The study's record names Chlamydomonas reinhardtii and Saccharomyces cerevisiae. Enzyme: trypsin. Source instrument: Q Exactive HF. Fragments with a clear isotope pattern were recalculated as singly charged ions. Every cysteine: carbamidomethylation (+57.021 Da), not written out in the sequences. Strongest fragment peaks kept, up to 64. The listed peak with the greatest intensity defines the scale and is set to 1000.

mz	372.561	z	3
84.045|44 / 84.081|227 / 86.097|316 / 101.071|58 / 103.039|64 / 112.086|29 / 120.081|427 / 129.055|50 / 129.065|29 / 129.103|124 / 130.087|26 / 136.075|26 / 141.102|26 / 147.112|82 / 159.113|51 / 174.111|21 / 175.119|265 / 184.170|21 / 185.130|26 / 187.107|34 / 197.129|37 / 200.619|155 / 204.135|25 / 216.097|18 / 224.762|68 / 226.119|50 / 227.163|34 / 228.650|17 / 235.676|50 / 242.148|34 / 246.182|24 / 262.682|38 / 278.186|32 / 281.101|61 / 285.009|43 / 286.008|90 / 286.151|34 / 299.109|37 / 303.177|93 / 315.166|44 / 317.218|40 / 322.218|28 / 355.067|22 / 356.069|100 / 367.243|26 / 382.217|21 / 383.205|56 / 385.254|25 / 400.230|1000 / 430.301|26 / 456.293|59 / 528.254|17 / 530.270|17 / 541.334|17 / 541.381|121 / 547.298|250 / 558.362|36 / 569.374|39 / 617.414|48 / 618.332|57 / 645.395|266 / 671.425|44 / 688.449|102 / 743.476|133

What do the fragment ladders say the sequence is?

Given a precursor m/z of 372.561 and a charge of 3+, the neutral mass equals 1114.661 Da.

Start at 19.018 (water plus a proton) and follow the y series from the C-terminus:
y1 175.119: +156.101 = R
y2 303.177: +128.058 = Q
y3 400.230: +97.053 = P
y4 547.298: +147.068 = F
y5 618.332: +71.034 = A
From: last y ion; to: whole peptide (MH+); difference: 497.34 = a gap that this step does not resolve

b ladder from the N-terminus, baseline proton = 1.007:
b? 385.254: +384.247 = a gap that this step does not resolve
b? 569.374: +184.120 = perhaps A + L/I (order unknown)

Given the precursor mass, the b ion at 385.254 and the y ion at 618.332 break bonds that are 113.09 apart: L/I

That gives {384.247}LAFPQR; these steps do not settle the rest. L is written for L/I.

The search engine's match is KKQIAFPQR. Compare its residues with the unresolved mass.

- KKQ: calculated 384.249, observed 384.247
Whole peptide: calculated 1114.661 Da, measured 1114.661.

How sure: 99%
Ions assigned:
* 400.230 = y3
* 120.081 = imm F
* 86.097 = imm L/I
* 175.119 = y1
* 547.298 = y4
* 84.081 = imm K-NH3
* 200.619 = y3^2
* 129.103 = b2^2
* 541.381 = a5
* 303.177 = y2
* 101.071 = imm Q
* 618.332 = y5
* 383.205 = y3-NH3
* 226.119 = internal PQ
* 84.045 = imm Q-NH3
* 569.374 = b5
* 286.151 = y2-NH3
* 242.148 = internal QI
* 112.086 = imm R-NH3
* 185.130 = internal IA
* 367.243 = b3-H2O
* 385.254 = b3
* 382.217 = y3-H2O
* 530.270 = y4-NH3